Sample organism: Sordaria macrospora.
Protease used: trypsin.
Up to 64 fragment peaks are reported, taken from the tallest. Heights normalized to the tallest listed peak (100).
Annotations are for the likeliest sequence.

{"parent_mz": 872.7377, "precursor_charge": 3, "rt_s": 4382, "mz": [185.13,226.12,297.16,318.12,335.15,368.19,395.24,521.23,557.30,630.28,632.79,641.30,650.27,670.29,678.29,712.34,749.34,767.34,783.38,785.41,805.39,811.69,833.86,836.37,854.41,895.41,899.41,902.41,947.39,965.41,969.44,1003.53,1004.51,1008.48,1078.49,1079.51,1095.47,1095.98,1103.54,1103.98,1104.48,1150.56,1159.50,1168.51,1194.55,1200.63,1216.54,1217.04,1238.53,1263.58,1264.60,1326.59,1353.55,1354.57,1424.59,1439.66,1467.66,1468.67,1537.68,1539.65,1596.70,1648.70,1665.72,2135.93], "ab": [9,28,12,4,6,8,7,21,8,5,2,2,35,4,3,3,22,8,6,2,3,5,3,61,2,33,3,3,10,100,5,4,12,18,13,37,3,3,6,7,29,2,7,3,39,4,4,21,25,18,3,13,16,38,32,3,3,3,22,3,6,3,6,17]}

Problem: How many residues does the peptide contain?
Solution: The peptide is 22 residues long.

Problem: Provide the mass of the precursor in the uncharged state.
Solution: Taking the proton mass 1.00728 off the m/z and then multiplying by 3 gives 2615.191 Da.

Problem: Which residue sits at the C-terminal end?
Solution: R, that is, arginine.

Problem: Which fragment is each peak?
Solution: y2 335.15; y3 521.23; y4 650.27; y5 749.34; y6 836.37; y7 965.41; y8 1078.49; y9 1238.53; y10 1353.55; y11 1424.59; y12 1537.68; y13 1665.72; y17 2135.93; y18 2+ 1103.98; y20 2+ 1216.54; b2 185.13; y2-NH3 318.12; y7-H2O 947.39; y13-NH3 1648.70; y18-NH3 2+ 1095.47; y19-NH3 2+ 1159.50; PQ internal 226.12; APQ internal 297.16; APQA internal 368.19

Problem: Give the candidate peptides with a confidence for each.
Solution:
#1 LAPQAAFDHQLADC(+57.02)IESVEWC(+57.02)R: 99%
Another precursor seems to contribute: LLYHDYLANPESPVFAEVPGEVR, 3+, precursor 872.44. Ions: y5 557.30; b6 805.39; y9 1003.53; b9 1103.54